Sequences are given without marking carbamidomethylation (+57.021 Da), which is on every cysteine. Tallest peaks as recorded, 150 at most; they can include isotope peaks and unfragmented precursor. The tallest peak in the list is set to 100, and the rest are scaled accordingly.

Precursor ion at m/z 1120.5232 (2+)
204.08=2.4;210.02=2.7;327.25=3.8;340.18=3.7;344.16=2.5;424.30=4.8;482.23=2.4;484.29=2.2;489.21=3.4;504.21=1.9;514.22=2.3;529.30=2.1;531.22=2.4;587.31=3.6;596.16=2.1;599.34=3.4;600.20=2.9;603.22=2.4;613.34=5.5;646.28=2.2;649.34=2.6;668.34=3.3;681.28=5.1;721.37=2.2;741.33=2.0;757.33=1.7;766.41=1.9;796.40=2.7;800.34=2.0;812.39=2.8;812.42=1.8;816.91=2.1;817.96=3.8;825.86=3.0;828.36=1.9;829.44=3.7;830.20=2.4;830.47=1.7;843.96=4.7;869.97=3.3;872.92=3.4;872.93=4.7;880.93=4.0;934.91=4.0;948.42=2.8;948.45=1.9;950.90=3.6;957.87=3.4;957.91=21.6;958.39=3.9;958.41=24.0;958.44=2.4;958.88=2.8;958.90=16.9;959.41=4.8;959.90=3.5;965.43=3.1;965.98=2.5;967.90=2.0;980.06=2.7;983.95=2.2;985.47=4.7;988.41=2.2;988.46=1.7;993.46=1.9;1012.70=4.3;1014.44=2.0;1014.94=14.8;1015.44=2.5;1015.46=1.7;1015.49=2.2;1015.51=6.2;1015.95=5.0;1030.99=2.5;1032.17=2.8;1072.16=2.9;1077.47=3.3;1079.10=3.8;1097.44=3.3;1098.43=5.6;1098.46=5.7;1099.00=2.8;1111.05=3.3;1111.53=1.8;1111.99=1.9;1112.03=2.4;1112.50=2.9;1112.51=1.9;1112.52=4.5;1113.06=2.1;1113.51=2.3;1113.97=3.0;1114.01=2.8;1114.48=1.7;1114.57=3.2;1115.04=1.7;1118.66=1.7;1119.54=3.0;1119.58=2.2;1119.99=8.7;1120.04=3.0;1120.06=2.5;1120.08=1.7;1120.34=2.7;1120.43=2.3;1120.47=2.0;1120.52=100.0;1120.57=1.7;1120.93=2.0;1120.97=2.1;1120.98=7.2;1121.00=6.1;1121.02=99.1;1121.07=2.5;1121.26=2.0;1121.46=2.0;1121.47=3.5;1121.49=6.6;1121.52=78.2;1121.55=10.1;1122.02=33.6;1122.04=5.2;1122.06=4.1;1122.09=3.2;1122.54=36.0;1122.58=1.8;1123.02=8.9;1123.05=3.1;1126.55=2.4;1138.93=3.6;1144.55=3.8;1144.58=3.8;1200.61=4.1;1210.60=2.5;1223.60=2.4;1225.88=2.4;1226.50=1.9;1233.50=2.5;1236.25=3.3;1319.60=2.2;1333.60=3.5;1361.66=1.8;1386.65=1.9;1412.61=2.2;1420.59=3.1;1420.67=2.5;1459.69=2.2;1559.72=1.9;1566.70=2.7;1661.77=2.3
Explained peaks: 958.41 (y16++ iso1), 957.91 (y16++), 1015.51 (b8+), 681.28 (y6+), 1112.52 (prec-H2O++ iso2), 1200.61 (b10+), 829.44 (b7+), 1097.44 (y10+), 1112.50 (prec-NH3++ iso1), 649.34 (b6-NH3+), 1126.55 (b9-NH3+), 1112.03 (prec-H2O++ iso1), 1014.44 (y17++), 1559.72 (b13+), 1111.99 (prec-NH3++), 828.36 (y7+), 812.42 (b7-NH3+), 1111.53 (prec-H2O++)
Likeliest peptide: LVLPENYWQGPDFTGSCEK (confidence 90%)
Chemical formula: C101H146N24O32S
Precursor error: +2.8 ppm
Share of listed intensity explained: 11%
Bonds covered: 8 of 18
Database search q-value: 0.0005
Source protein: DNA-directed RNA polymerase subunit Rpo3 (rpo3, A0ABY6HYW1)
Species: Candidatus Lokiarchaeum
Order not shown by the fragments: L1-V2, P4-Y7, P11-D12, T14-K19

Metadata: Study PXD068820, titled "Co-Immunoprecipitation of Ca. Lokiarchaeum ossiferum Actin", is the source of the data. The sample derives from Candidatus Lokiarchaeum ossiferum. Enzyme used for proteolysis: trypsin. MS used: timsTOF HT.